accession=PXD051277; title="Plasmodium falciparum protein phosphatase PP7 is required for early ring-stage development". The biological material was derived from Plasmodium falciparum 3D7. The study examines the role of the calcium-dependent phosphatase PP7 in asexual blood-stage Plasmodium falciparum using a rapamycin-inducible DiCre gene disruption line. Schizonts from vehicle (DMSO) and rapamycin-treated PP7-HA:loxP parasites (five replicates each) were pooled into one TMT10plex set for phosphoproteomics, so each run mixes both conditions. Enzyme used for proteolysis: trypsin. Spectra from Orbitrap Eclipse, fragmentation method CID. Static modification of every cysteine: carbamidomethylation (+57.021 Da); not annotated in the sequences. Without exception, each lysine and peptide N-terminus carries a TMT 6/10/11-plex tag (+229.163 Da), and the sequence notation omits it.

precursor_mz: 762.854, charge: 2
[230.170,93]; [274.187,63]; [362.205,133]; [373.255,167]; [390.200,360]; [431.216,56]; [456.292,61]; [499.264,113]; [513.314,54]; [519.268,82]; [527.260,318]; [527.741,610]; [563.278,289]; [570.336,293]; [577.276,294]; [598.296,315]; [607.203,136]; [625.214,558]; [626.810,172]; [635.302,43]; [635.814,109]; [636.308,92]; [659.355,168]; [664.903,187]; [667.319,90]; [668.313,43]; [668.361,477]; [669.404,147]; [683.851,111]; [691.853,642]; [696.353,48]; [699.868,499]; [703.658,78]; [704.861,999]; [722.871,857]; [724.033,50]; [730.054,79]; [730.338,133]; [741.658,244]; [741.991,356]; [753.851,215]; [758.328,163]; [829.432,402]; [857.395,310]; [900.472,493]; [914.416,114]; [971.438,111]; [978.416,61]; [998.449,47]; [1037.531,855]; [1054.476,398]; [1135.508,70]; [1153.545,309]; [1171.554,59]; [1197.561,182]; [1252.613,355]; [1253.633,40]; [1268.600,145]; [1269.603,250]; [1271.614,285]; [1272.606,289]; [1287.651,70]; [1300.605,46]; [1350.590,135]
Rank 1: CHACVGGT[+79.9663]VVR - almost certain
Mods: phosphorylation on T8
Molecular formula: C56[13C]4H103N19[15N]O20PS2
Calculated mass: 1523.6941 Da
Bond coverage: 10 of 10
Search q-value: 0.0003
Species: Plasmodium falciparum
Neutral mass: 1523.693 Da
Order not fixed by the main ion series: none
Peak identities:
y2 274.187
y3 373.255
y6 668.313
y9 998.449
y10 1135.508
b1 390.200
b2 527.260
b3 598.296
b4 758.328
b5 857.395
b6 914.416
b7 971.438
b10 1350.590
y4-H3PO4 456.292
y5-H3PO4 513.314
y6-H3PO4 570.336
y7-H3PO4 669.404
y8-H3PO4 829.432
y9-H3PO4 900.472
y10-H3PO4 1037.531
y10-H3PO4^2 519.268
b8-H3PO4 1054.476
b8-H3PO4^2 527.741
b9-H3PO4 1153.545
b9-H3PO4^2 577.276
b10-H3PO4 1252.613
b10-H3PO4^2 626.810
a1 362.205
a2 499.264
p-H2O^2 753.851
whole tag 230.170